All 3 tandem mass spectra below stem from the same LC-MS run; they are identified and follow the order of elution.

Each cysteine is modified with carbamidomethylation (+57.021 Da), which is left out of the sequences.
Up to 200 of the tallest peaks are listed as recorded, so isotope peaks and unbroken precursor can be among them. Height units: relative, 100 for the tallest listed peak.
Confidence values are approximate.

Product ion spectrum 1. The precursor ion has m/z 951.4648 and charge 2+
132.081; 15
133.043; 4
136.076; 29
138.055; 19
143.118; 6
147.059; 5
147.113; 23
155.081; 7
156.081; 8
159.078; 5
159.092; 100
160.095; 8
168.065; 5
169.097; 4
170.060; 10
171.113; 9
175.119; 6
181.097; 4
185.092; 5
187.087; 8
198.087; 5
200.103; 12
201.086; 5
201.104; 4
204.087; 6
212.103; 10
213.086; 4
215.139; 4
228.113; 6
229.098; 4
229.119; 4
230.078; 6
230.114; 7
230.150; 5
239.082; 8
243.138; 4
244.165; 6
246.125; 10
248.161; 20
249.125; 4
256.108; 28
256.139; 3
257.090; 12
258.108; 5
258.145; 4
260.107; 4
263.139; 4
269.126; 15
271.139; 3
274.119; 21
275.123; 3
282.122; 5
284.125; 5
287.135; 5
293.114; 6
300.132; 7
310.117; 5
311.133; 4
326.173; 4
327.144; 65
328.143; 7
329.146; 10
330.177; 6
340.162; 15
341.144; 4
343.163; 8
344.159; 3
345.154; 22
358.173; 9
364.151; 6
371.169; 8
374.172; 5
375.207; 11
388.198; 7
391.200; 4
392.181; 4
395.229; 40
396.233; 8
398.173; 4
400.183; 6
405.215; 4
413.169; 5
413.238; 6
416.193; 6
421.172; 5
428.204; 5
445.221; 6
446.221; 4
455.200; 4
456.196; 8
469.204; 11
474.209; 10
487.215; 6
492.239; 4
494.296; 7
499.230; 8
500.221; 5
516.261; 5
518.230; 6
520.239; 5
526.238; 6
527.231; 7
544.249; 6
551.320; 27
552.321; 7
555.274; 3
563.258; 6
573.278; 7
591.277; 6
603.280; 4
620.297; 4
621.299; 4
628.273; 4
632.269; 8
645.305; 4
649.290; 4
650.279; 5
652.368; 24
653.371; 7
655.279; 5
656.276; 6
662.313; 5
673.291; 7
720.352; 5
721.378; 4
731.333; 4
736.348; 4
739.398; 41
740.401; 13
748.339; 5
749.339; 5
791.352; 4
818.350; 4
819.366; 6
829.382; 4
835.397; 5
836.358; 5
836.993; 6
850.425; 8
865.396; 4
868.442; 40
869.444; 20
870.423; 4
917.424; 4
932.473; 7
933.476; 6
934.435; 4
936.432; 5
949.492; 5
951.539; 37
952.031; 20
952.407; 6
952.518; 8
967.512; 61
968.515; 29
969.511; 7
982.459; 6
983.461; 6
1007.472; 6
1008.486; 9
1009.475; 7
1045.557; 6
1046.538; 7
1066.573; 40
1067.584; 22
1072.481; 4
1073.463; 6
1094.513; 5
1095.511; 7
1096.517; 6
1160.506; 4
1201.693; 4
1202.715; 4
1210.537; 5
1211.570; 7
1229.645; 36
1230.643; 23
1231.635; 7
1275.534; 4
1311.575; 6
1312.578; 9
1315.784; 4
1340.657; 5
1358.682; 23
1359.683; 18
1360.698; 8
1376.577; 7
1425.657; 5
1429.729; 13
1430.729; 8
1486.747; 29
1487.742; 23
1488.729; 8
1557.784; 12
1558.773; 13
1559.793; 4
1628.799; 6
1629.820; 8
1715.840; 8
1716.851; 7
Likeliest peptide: WSAAGAEYVVESTGVFTK
ID confidence: confident
Assignments: imm W = 159.092 | b3-H2O = 327.144 | y9 = 967.512 | y7 = 739.398 | y8 = 868.442 | y3 = 395.229 | y10 = 1066.573 | y11 = 1229.645 | imm Y = 136.076 | y14 = 1486.747 | y9 isotope = 968.515 | b2-H2O = 256.108 | y5 = 551.320 | y6 = 652.368 | y14 isotope = 1487.742 | y12 = 1358.682 | y1 = 147.113 | y11 isotope = 1230.643 | y10 isotope = 1067.584 | b3 = 345.154 | b2 = 274.119 | y8 isotope = 869.444 | y2 = 248.161 | y12 isotope = 1359.683 | y7 isotope = 740.401 | y13 = 1429.729 | y15 = 1557.784 | internal-AAG = 200.103 | a2 = 246.125 | internal-SAA-H2O = 212.103 | internal-AGAE = 329.146 | y13 isotope = 1430.729 | y12 2nd isotope = 1360.698 | y8-H2O = 850.425 | imm W isotope = 160.095 | y3 isotope = 396.233 | y17 = 1715.840 | y4 = 494.296 | y6 isotope = 653.371 | y11 2nd isotope = 1231.635 | internal-SAA = 230.114 | y9 2nd isotope = 969.511 | y17 isotope = 1716.851 | a4 = 388.198 | b7 = 673.291 | y5 isotope = 552.321 | internal-AEY = 364.151 | b6 = 544.249 | b6-H2O = 526.238 | b4 = 416.193 | internal-EY = 293.114 | y16 = 1628.799 | internal-AE = 201.086 | internal-SAAG = 287.135 | internal-GAE = 258.108 | y2-H2O = 230.150 | internal-SA = 159.078 | internal-GAEY = 421.172 | b7-H2O = 655.279 | internal-EYV-H2O = 374.172 | y9-H2O = 949.492 | b8 = 836.358 | internal-EYV = 392.181 | internal-TGVF = 405.215 | internal-VE = 229.119 | internal-YV = 263.139 | internal-TGV = 258.145 | b5-H2O = 455.200 | internal-FT = 249.125 | b9-H2O = 917.424 | b8-H2O = 818.350 | internal-AAGA = 271.139 | b2 isotope = 275.123

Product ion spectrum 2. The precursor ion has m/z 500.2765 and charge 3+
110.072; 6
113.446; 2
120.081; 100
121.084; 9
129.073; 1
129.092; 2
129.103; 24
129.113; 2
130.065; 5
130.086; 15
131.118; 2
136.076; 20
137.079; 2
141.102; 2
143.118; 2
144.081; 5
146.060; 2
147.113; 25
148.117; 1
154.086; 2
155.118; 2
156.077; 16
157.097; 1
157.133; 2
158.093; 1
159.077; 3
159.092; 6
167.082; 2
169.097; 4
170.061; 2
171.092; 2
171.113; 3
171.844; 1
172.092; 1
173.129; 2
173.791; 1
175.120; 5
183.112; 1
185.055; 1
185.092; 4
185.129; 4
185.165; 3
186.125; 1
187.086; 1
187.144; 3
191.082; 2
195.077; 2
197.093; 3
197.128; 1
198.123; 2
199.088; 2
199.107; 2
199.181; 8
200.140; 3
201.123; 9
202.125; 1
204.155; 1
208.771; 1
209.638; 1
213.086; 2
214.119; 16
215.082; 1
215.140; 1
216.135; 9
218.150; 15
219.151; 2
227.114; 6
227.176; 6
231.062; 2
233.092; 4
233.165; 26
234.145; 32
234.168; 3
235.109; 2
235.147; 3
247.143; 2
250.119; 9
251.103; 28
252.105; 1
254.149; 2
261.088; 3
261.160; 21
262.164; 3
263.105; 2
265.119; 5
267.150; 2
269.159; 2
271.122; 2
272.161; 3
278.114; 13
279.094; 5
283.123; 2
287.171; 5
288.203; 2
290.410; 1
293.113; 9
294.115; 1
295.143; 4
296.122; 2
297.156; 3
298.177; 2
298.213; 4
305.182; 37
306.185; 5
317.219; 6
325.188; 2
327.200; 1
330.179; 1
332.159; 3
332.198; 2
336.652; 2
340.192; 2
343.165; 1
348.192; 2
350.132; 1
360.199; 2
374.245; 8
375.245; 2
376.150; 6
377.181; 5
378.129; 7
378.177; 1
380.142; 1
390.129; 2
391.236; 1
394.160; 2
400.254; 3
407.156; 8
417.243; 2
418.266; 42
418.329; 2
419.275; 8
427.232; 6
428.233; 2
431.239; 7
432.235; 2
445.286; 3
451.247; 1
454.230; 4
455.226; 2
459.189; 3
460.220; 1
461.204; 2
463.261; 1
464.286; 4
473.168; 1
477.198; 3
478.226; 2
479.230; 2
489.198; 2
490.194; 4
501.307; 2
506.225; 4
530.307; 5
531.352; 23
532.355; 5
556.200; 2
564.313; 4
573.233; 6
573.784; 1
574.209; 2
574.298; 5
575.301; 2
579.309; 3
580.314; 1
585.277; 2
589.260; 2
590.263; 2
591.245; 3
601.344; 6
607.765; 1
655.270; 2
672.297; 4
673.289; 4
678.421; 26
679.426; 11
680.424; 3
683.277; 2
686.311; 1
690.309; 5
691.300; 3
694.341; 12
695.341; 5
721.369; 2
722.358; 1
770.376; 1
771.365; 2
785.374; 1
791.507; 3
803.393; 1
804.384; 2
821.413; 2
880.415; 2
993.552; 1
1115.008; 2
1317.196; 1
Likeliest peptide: VNYETTLFIIASK
ID confidence: confident
Assignments: imm F = 120.081 | y4 = 418.266 | y3 = 305.182 | y2 = 234.145 | internal-LF-CO = 233.165 | y6 = 678.421 | y1 = 147.113 | y1-H2O = 129.103 | y5 = 531.352 | internal-LF = 261.160 | imm Y = 136.076 | b2 = 214.119 | y1-NH3 = 130.086 | internal-NY = 278.114 | y6 isotope = 679.426 | imm F isotope = 121.084 | y4-NH3++ = 201.123 | internal-YE = 293.113 | y2-H2O = 216.135 | internal-NY-CO = 250.119 | internal-II-CO = 199.181 | internal-LFI = 374.245 | internal-NYE = 407.156 | internal-YET-H2O = 376.150 | internal-II = 227.176 | b6-H2O = 690.309 | y5 isotope = 532.355 | b3 = 377.181 | y3-H2O = 287.171 | internal-YE-CO = 265.119 | y3 isotope = 306.185 | internal-IA = 185.129 | b4 = 506.225 | internal-IIA = 298.213 | b2-NH3 = 197.093 | internal-IAS = 272.161 | internal-LF-CO isotope = 234.168 | y7 = 791.507 | y4-H2O = 400.254 | y2 isotope = 235.147 | internal-LF isotope = 262.164 | b6-NH3 = 691.300 | internal-TL-CO = 187.144 | internal-AS = 159.077 | y6 2nd isotope = 680.424 | b5-H2O = 589.260 | internal-YET = 394.160 | internal-LFI isotope = 375.245 | b7-NH3 = 804.384 | imm Y isotope = 137.079 | b4-NH3 = 489.198 | internal-IA-CO = 157.133 | b5-H2O isotope = 590.263 | internal-IAS-H2O = 254.149 | internal-TL = 215.140 | b7-H2O = 803.393 | internal-YE isotope = 294.115 | y1 isotope = 148.117 | internal-TL-H2O = 197.128 | a2 = 186.125 | y4++ = 209.638
Likely co-fragmented peptide: NPLEMWQAVANAR, charge 3, m/z 500.59; its peaks: y1 = 175.120 | b3 = 325.188 | y3 = 360.199 | y4 = 431.239 | b4 = 454.230 | y5 = 530.307 | y6 = 601.344

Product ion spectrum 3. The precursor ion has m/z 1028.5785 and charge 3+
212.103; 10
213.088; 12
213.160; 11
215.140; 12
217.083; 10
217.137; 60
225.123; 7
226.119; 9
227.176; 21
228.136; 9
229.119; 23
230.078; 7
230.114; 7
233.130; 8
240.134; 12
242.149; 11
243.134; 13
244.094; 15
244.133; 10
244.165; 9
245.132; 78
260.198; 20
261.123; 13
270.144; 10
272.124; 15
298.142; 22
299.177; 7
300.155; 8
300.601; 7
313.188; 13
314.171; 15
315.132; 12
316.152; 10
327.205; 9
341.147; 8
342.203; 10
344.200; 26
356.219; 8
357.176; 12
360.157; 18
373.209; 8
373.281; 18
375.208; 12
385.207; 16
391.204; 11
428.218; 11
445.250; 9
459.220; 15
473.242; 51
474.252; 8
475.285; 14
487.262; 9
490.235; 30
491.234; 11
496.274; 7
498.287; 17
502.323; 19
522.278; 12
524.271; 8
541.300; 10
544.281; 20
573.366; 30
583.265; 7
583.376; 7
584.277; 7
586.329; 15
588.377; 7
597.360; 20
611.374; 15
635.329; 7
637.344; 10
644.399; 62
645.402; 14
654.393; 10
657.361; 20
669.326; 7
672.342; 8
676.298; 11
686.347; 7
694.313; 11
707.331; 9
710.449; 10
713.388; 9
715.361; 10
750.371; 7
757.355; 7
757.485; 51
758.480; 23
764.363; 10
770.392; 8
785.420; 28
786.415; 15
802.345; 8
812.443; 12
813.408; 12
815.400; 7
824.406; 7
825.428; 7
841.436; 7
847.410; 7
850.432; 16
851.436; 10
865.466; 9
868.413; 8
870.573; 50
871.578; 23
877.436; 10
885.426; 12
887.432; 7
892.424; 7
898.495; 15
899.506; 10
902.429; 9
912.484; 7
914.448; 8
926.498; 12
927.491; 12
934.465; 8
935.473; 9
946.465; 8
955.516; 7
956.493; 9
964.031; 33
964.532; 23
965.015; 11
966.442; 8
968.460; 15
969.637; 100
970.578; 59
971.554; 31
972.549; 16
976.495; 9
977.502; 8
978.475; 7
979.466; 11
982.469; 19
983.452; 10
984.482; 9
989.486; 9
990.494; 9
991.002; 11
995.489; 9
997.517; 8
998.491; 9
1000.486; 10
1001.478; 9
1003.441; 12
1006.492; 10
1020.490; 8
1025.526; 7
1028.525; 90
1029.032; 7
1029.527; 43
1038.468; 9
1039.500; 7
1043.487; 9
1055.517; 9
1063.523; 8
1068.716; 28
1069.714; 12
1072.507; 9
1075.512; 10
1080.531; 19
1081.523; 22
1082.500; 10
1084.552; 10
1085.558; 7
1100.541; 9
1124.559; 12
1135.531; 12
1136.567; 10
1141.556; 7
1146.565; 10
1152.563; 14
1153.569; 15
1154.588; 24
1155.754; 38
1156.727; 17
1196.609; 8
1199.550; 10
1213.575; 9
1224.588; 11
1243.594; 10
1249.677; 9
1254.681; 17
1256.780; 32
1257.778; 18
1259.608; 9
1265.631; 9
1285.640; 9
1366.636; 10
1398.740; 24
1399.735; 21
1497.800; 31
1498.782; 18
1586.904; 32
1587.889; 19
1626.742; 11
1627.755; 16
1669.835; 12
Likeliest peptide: IMVELAQLQDKEVGDGTTSVVILAAELLK
ID confidence: fairly confident
Assignments: y9 = 969.637 | b2 = 245.132 | y6 = 644.399 | a2 = 217.137 | b4 = 473.242 | y7 = 757.485 | y8 = 870.573 | y11 = 1155.754 | y16 = 1586.904 | y12 = 1256.780 | b13 = 1497.800 | y5 = 573.366 | y10 = 1068.716 | b7 = 785.420 | b3 = 344.200 | b12 = 1398.740 | y8 isotope = 871.578 | internal-VE = 229.119 | internal-IL = 227.176 | b12 isotope = 1399.735 | y2 = 260.198 | b6 = 657.361 | y4 = 502.323 | y3 = 373.281 | y12 isotope = 1257.778 | internal-MVE = 360.157 | internal-LAAE = 385.207 | internal-VGD = 272.124 | internal-ELA = 314.171 | internal-QD = 244.094 | b5 = 586.329 | b8 = 898.495 | y6 isotope = 645.402 | internal-EL = 243.134 | internal-LAQ = 313.188 | internal-EL-CO = 215.140 | y10 isotope = 1069.714 | b15 = 1669.835 | internal-LQD = 357.176 | b10-NH3 = 1124.559 | internal-QL = 242.149 | internal-VI = 213.160 | internal-VEL = 342.203 | b8 isotope = 899.506 | y24++ = 1249.677 | a4 = 445.250 | internal-ELL = 356.219 | b17++ = 914.448 | internal-EL-H2O = 225.123 | internal-GDG = 230.078

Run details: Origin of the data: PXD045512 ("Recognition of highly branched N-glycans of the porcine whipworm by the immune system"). Derived from Trichuris suis. Protein cleavage by trypsin. The experiment used Q Exactive as its mass spectrometer.